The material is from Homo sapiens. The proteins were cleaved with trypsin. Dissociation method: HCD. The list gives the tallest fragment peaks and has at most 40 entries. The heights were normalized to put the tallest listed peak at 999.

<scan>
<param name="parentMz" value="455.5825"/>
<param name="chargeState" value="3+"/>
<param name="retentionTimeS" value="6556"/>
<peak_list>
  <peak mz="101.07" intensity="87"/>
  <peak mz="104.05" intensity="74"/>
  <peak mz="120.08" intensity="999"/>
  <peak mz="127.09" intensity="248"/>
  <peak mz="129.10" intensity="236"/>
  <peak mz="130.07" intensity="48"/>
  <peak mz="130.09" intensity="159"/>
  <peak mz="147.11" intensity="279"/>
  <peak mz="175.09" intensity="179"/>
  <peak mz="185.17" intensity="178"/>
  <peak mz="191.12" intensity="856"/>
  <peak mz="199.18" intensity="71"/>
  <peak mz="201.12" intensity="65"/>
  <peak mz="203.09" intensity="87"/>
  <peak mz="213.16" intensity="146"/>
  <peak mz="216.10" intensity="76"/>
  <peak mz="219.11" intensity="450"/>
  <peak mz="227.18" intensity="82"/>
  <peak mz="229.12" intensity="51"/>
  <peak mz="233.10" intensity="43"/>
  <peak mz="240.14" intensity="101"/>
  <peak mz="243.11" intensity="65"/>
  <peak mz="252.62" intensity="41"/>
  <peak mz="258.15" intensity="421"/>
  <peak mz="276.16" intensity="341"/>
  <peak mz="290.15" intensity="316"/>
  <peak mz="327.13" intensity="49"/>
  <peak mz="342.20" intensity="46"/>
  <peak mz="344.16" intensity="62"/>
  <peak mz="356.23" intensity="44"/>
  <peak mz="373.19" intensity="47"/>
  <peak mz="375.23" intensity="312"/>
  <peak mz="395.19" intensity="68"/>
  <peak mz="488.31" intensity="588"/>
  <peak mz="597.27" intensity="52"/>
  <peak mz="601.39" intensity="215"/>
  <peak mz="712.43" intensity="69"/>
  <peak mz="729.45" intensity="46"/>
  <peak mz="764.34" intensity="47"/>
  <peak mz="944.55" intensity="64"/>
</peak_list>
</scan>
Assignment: AFAMTNQILVEK 99%
Modifications: none; Formula: C61H101N15O18S; Calculated monoisotopic mass: 1363.7170 Da; Precursor mass error: +6.4 ppm; Matched intensity: 91%; Protein: Carbamoyl-phosphate synthase [ammonia], mitochondrial (CPS1, P31327); Location: 613-624; Observed mass: 1363.726 Da; Residues the ladder does not order: A1-F2, T5-N6
Annotation: 120.08 = F immonium | 191.12 = a2 | 488.31 = y4 | 219.11 = b2 | 258.15 = y2-18 | 276.16 = y2 | 290.15 = b3 | 375.23 = y3 | 147.11 = y1 | 129.10 = y1-18 | 601.39 = y5 | 175.09 = AM-28 internal | 185.17 = LV-28 internal | 130.09 = y1-17 | 213.16 = LV internal | 101.07 = Q immonium | 203.09 = AM internal | 227.18 = IL internal | 216.10 = TN internal | 104.05 = M immonium | 199.18 = IL-28 internal | 712.43 = y6-17 | 243.11 = NQ internal | 201.12 = VE-28 internal | 944.55 = y8 | 344.16 = TNQ internal | 229.12 = VE internal | 764.34 = b7 | 342.20 = LVE internal | 729.45 = y6 | 356.23 = y6-18^2+ | 233.10 = MT internal